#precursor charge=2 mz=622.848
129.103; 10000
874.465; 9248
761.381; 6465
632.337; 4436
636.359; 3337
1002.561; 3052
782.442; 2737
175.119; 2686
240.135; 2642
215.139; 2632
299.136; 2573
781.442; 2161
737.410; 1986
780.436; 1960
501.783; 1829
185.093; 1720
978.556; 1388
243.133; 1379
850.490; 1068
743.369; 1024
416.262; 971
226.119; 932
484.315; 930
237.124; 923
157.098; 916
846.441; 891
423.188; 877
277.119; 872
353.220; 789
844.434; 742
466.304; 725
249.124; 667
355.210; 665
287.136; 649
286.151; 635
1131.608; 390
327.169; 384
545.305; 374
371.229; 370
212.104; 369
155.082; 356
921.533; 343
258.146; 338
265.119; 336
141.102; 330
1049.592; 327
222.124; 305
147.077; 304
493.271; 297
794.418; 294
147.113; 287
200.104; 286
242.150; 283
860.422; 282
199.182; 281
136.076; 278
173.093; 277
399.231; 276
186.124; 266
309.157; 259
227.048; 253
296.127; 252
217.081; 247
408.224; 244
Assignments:
y1: 175.119
y3: 416.262
y4: 545.305
y5: 632.337
y6: 761.381
y7: 874.465
y8: 1002.561
y8^2: 501.783
y9: 1131.608
b2: 243.133
b3: 371.229
b4: 484.315
y2-17: 286.151
y6-18: 743.369
y8-17^2: 493.271
b3-18: 353.220
b4-18: 466.304
a2: 215.139
int. ES: 217.081
int. EK-18: 240.135
int. IQ: 242.150
int. EK: 258.146
Ranked matches:
  IEKLESEIQR - almost certain, 99%
Modified residues: none | Calculated monoisotopic mass: 1243.6772 Da | Matched intensity: 49% | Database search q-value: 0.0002

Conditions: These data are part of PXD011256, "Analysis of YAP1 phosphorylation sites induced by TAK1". The biological source of the sample is Homo sapiens. Sample conditions: strain: HEK293T; material: cells; genotype: Flag-YAP with HA-TAK1 overexpression; extract: anti-Flag immunoprecipitate (YAP). Protease used: trypsin. Acquisition details: instrument LTQ Orbitrap Elite, fragmentation HCD.